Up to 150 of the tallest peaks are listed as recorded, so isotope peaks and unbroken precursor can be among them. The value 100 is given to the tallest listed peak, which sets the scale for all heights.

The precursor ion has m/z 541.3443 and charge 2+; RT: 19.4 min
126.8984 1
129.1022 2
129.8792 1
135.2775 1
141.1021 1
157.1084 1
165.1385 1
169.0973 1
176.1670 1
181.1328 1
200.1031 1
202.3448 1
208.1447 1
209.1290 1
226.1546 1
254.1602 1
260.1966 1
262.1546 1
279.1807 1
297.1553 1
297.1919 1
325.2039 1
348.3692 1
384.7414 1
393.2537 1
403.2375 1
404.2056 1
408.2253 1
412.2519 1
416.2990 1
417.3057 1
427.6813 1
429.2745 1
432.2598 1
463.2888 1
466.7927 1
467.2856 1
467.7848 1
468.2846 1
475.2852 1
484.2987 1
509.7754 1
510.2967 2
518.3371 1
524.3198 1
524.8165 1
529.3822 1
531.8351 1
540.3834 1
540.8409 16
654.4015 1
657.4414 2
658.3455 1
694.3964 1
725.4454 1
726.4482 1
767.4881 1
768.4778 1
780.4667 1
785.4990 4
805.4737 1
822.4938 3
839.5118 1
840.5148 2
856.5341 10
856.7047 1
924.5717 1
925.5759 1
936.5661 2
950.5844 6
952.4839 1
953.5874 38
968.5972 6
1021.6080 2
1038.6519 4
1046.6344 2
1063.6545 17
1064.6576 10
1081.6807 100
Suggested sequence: KPAQQLRKL (prob. 99%)
Elemental formula: C48H88N16O12
Calculated monoisotopic mass: 1080.6768 Da
Precursor mass error: -2.5 ppm
Matched intensity: 71%
Backbone bonds with an ion: 8 of 8
Protein's organism: Homo sapiens
Order taken from the database: none
Annotated peaks: 260.1966: y2 | 416.2990: y3 | 529.3822: y4 | 657.4414: y5 | 785.4990: y6 | 393.2537: y6²⁺ | 856.5341: y7 | 953.5874: y8 | 226.1546: b2 | 297.1919: b3 | 822.4938: b7 | 950.5844: b8 | 768.4778: y6-NH3 | 384.7414: y6-NH3²⁺ | 839.5118: y7-NH3 | 936.5661: y8-NH3 | 208.1447: b2-H2O | 209.1290: b2-NH3 | 279.1807: b3-H2O | 408.2253: b4-NH3 | 805.4737: b7-NH3 | 403.2375: b7-NH3²⁺ | 466.7927: b8-H2O²⁺ | 467.2856: b8-NH3²⁺ | 1081.6807: p | 297.1553: int PAQ | 694.3964: int PAQQLR | 417.3057: y3 13C | 467.7848: b8-NH3²⁺ 13C | 468.2846: b8-NH3²⁺ 13C2

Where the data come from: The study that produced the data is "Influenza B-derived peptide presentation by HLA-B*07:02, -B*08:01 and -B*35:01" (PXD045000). Taxonomy: Homo sapiens. Sample conditions: strain: C1R.B*07:02; material: B-lymphoblastoid cells; genotype: transfected with HLA-B*07:02; treatment: uninfected; extract: HLA class I peptides immunopurified with W6/32 antibody; fraction: pool 9. Measurement was carried out with no protease digestion. These spectra were measured on Q Exactive.